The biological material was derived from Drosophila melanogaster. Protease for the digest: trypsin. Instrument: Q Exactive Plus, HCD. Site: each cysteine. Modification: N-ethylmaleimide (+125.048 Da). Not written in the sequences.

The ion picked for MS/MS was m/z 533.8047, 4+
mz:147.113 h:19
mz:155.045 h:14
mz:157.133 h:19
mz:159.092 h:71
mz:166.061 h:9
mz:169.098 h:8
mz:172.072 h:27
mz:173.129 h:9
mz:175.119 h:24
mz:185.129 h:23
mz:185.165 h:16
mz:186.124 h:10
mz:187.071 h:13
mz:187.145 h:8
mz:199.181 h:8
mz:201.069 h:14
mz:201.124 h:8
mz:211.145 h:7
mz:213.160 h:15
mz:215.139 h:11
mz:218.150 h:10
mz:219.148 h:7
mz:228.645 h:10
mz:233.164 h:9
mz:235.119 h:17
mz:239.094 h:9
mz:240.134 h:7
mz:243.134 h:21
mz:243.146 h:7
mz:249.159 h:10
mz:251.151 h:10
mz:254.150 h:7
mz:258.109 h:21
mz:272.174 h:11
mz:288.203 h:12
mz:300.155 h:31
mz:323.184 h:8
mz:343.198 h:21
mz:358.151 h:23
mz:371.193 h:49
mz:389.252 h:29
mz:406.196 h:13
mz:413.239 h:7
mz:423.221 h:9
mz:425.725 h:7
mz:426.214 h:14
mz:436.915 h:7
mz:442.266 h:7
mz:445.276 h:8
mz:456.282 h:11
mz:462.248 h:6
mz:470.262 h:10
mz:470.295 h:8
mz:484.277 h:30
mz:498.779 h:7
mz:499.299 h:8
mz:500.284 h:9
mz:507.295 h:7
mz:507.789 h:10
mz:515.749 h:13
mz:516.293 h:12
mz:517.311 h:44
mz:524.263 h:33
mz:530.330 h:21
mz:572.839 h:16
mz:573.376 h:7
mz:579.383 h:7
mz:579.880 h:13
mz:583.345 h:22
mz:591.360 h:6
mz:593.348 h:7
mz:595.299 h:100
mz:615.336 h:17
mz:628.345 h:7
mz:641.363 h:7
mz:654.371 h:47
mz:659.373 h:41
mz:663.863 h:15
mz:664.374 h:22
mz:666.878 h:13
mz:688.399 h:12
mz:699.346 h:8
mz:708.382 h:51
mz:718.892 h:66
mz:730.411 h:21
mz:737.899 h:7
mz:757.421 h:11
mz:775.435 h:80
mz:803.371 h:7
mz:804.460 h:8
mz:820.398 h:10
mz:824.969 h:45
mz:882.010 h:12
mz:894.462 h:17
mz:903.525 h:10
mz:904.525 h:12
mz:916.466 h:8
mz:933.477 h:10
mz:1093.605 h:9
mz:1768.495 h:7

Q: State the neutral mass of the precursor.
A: Computed: 2131.190 Da. Method: (m/z − 1.00728) × 4.

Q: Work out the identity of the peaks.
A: 147.11 is y1 +K, 218.15 is y2 +A, 445.28 is y4 +NL, 573.38 is y5 +K, 688.40 is y6 +D, 903.53 is y8 +SK, 516.29 is y9(2+) +Q, 572.84 is y10(2+) +L, 654.37 is y11(2+) +Y, 718.89 is y12(2+) +E, 775.44 is y13(2+) +L, 824.97 is y14(2+) +V, 185.13 is b2 +IA, 300.16 is b3 +D, 371.19 is b4 +A, 484.28 is b5 +I, 583.35 is b6 +V, 201.12 is y2-17, 507.30 is y9-18(2+), 157.13 is a2, 343.20 is a4, 456.28 is a5, 258.11 is int(ADA), 406.20 is int(LEY)

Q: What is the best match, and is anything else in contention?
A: IADAIVLEYLQSKDKNLAK (0.98)